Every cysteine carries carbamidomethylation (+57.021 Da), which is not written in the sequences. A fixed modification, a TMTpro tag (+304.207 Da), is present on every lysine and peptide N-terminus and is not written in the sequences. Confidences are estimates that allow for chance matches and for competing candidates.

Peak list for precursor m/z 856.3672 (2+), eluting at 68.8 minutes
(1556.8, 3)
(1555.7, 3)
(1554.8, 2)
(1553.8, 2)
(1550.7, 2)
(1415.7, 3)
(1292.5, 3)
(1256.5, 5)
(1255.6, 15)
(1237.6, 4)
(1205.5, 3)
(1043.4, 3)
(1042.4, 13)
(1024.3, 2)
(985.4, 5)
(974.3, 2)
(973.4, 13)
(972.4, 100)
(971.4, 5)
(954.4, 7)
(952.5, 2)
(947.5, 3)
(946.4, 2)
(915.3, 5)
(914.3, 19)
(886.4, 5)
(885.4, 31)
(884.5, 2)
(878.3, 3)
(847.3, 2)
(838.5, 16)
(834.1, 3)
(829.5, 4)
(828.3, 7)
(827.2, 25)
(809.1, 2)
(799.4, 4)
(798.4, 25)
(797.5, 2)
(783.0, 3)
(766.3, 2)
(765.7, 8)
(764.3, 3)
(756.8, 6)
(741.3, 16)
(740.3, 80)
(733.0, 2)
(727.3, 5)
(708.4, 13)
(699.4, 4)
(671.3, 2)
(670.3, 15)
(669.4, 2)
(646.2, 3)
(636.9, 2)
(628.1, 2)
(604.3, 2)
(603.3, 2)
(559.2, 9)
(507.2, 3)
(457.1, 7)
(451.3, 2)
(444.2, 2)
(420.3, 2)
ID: DSYGASSPWCDY (prob. 0.99)
Formula: C69[13C]7H103N15[15N]2O26S
Calculated monoisotopic mass: 1710.7156 Da
Error: +2.5 ppm
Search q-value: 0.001
Protein match: Glycogen debranching enzyme (AGL, P35573)
Protein positions: 1364-1375
Order taken from the database: P8-W9, D11-Y12
Identified fragments: b1 420.3; y3 457.1; b2 507.2; b3 670.3; b3+i 671.3; a4 699.4; b4 727.3; y5 740.3; y5+i 741.3; b5 798.4; b5+i 799.4; y6 827.2; y6+i 828.3; b6 885.4; b6+i 886.4; y7 914.3; y7+i 915.3; b7-18 954.4; b7 972.4; b7+i 973.4; y8 985.4; y9-18 1024.3; y9 1042.4; y9+i 1043.4; y10 1205.5; b9-18 1237.6; b9 1255.6; b9+i 1256.5; y11 1292.5; b10 1415.7

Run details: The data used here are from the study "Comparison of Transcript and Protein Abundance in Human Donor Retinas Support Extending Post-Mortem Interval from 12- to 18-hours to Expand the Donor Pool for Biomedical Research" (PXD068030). The origin of the sample is Homo sapiens. Conditions of this sample: material: retina (macular punch inferior to fovea); mixed in multiplex: post-mortem interval 12 h and 18 h, 7 donors; fraction: high pH fraction 20% acetonitrile. The digesting enzyme was trypsin. MS2 spectra: CID, acquired on Orbitrap Eclipse. Expect fragment mass errors of up to 0.5 m/z.